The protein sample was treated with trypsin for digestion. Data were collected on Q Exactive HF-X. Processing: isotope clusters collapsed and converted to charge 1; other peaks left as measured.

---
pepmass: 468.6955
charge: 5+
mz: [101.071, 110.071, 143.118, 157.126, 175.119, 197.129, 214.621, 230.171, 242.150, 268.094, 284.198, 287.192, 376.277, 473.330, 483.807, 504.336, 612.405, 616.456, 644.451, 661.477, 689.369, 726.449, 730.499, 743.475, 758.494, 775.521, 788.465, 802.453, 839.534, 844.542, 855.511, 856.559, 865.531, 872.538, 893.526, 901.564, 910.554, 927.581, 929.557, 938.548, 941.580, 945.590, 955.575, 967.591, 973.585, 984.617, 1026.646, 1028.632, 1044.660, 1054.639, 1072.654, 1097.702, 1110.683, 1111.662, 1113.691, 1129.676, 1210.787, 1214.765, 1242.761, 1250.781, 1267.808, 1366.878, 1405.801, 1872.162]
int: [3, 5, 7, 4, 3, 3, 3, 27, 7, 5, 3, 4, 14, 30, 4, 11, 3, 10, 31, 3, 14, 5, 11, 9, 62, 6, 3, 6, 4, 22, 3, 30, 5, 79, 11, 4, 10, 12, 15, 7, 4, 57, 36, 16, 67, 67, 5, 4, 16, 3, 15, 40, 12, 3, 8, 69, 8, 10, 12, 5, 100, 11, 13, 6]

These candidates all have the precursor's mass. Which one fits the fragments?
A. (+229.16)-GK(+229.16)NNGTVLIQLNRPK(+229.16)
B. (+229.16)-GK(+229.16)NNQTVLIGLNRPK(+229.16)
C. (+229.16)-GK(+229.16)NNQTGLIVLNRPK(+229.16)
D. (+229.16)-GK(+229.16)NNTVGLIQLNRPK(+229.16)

Answer: D

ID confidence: almost certain
Interpreted peaks: 1267.808 = y_9, 872.538 = b_4, 1129.676 = b_7, 973.585 = b_5, 984.617 = y_6, 758.494 = b_3, 945.590 = a_5, 1097.702 = y_7, 955.575 = b_5-H2O, 644.451 = b_2, 473.330 = y_2, 856.559 = y_5, 230.171 = whole tag, 844.542 = a_4, 967.591 = y_6-NH3, 1044.660 = a_6, 1072.654 = b_6, 376.277 = y_1, 1242.761 = b_8, 730.499 = a_3, 1366.878 = y_10, 616.456 = a_2, 1214.765 = a_8, 743.475 = y_4, 1210.787 = y_8, 242.150 = int(IQ), 726.449 = y_4-NH3, 1250.781 = y_9-NH3, 839.534 = y_5-NH3, 287.192 = b_1, 101.071 = Imm-Q, 612.405 = y_3-NH3, 1111.662 = b_7-H2O, 1054.639 = b_6-H2O, 284.198 = int(GLI), 855.511 = b_4-NH3